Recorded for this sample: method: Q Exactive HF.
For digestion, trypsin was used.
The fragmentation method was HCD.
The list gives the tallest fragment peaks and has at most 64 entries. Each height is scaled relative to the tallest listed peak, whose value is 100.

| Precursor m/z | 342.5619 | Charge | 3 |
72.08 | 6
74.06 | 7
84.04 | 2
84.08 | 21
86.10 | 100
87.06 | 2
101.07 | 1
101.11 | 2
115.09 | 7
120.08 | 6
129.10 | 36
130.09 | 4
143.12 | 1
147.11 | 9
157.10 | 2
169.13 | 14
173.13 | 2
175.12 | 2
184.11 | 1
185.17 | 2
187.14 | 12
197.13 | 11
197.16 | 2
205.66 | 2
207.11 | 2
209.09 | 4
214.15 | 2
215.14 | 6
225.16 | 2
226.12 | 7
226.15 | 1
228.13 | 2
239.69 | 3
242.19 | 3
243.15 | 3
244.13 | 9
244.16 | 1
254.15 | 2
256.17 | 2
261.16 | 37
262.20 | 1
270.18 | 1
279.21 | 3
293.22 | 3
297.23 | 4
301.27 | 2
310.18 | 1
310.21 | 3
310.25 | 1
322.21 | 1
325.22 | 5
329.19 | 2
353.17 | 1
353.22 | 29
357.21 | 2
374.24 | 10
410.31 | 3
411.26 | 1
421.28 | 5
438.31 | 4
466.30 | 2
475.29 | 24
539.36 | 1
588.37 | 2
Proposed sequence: IKPVITINK
Probability: 99%
Modified residues: none; Elemental formula: C48H88N12O12; Monoisotopic mass: 1024.6645 Da; Mass error: -0.6 ppm; Bonds covered: 6 of 8; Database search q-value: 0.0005; Protein: Tr-type G domain-containing protein (PANT1444_LOCUS1157, A0A7S0E0A0); Location: 149-157; Precursor neutral mass: 1024.664 Da; Order not shown by the fragments: I1-K2, P3-V4
Interpreted peaks: 72.08 [immonium V], 74.06 [y1²⁺], 84.08 [immonium K-NH3], 86.10 [immonium L/I], 87.06 [immonium N], 101.11 [immonium K], 129.10 [y1-H2O], 130.09 [y1-NH3], 147.11 [y1], 169.13 [PV-CO internal], 187.14 [IT-CO internal], 197.13 [PV internal], 215.14 [IT internal], 225.16 [b2-NH3], 226.15 [KP internal], 228.13 [IN internal], 242.19 [b2], 243.15 [y2-H2O], 244.13 [y2-NH3], 261.16 [y2], 310.21 [PVI internal], 322.21 [b3-NH3], 325.22 [KPV internal], 357.21 [y3-NH3], 374.24 [y3], 410.31 [a4], 411.26 [PVIT internal], 421.28 [b4-NH3], 438.31 [b4], 475.29 [y4], 588.37 [y5]